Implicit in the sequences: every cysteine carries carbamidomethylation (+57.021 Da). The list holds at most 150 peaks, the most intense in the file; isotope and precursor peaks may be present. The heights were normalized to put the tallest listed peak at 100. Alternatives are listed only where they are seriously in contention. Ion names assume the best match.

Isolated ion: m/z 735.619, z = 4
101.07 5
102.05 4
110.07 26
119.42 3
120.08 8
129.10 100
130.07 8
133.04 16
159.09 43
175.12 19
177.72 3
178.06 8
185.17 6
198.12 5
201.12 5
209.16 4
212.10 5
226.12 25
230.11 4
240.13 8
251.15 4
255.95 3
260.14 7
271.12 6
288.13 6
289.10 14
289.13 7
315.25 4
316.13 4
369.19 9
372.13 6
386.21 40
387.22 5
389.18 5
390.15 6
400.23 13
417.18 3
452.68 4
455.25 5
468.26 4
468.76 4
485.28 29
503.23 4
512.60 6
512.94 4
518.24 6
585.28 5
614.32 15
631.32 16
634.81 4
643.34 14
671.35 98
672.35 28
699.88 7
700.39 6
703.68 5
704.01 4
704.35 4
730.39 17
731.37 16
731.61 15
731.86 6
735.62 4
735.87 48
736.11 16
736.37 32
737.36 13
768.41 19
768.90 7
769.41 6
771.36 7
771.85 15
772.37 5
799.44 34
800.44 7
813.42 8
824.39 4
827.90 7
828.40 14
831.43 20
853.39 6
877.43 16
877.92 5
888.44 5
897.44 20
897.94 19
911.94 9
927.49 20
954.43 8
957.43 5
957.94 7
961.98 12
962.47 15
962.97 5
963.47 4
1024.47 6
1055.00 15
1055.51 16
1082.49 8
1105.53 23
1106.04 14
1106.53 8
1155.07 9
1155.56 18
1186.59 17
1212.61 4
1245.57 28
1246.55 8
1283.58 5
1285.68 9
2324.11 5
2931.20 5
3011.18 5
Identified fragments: [(175.12, "y1"), (386.21, "y3"), (485.28, "y4"), (614.32, "y5"), (671.35, "y6"), (799.44, "y7"), (400.23, "y7 2+"), (927.49, "y8"), (1186.59, "y10"), (1285.68, "y11"), (643.34, "y11 2+"), (699.88, "y12 2+"), (768.41, "y13 2+"), (512.60, "y13 3+"), (897.44, "y15 2+"), (961.98, "y16 2+"), (1055.00, "y17 2+"), (703.68, "y17 3+"), (1105.53, "y18 2+"), (737.36, "y18 3+"), (1155.07, "y19 2+"), (289.13, "b2"), (518.24, "b4"), (631.32, "b5"), (730.39, "b6"), (831.43, "b7"), (771.36, "b12 2+"), (827.90, "b13 2+"), (877.43, "b14 2+"), (957.43, "b15 2+"), (369.19, "y3-NH3"), (468.26, "y4-NH3"), (455.25, "y8-H2O 2+"), (888.44, "y15-H2O 2+"), (271.12, "b2-H2O"), (813.42, "b7-H2O"), (731.37, "parent-NH3 4+"), (201.12, "internal VT"), (212.10, "internal PN"), (230.11, "internal QT"), (251.15, "internal HL"), (260.14, "internal TW-CO"), (288.13, "internal TW"), (289.10, "internal CQ"), (316.13, "internal WE"), (417.18, "internal TWE"), (503.23, "internal CQTI"), (101.07, "imm Q"), (102.05, "imm E"), (110.07, "imm H"), (133.04, "imm C(cam)"), (159.09, "imm W"), (387.22, "y3 iso1"), (512.94, "y13 3+ iso1"), (672.35, "y6 iso1"), (704.01, "y17 3+ iso1"), (704.35, "y17 3+ iso2"), (768.90, "y13 2+ iso1"), (769.41, "y13 2+ iso2"), (800.44, "y7 iso1"), (897.94, "y15 2+ iso1"), (957.94, "b15 2+ iso1"), (1055.51, "y17 2+ iso1"), (1106.04, "y18 2+ iso1"), (1106.53, "y18 2+ iso2")]
Proposed peptides:
1) KCQTIVTWEEEHLVCVQKGEVPNR, confident, 99%
Monoisotopic mass: 2938.4429 Da
Intensity explained: 62%
Bond coverage: 19 of 23
Residues whose order the peaks leave open: K1-C2, Q3-T4, P22-N23

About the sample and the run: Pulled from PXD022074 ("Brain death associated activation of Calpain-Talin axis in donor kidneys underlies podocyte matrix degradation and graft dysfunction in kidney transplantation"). The analysed material came from Homo sapiens. Sample conditions: run type: fraction series; material: kidney cortex biopsy, pooled; fraction: gel slice 22. Cleavage enzyme: trypsin. Note that the instrument was Q Exactive HF.